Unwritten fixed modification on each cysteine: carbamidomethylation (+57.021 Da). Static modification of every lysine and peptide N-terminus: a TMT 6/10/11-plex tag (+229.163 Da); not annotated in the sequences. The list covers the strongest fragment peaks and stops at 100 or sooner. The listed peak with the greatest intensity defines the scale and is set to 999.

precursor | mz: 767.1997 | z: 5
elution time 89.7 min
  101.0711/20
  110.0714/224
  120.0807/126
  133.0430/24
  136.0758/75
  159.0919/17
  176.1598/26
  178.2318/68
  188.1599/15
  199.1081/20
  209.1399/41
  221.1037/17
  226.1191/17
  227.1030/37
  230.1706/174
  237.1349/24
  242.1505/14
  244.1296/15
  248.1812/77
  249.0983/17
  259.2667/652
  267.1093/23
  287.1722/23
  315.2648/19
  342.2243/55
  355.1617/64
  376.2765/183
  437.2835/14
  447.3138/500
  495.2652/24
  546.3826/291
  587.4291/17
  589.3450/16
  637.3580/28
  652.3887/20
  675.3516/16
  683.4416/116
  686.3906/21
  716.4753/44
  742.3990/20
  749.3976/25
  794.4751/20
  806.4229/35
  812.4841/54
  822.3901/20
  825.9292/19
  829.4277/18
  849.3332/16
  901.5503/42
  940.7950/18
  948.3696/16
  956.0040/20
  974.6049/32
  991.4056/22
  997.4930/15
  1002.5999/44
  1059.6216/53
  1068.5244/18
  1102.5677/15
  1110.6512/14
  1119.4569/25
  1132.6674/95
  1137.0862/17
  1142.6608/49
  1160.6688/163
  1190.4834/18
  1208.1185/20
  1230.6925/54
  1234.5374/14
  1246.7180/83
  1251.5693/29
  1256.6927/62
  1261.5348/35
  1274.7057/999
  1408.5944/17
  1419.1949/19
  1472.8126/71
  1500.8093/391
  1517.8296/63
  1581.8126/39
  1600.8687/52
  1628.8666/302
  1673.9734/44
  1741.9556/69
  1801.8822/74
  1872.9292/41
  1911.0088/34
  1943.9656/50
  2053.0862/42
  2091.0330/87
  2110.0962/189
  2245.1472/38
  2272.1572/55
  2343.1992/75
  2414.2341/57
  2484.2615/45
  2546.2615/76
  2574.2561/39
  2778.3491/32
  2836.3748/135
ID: not identified
Precursor neutral mass: 3830.962 Da

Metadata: Sample species: Bacillus subtilis PY79. Sample conditions: strain: PY79; material: mature spores; extract: high pH reversed-phase peptide fraction; fraction: 6. The enzyme used for digestion was trypsin. These spectra were measured on Orbitrap Fusion.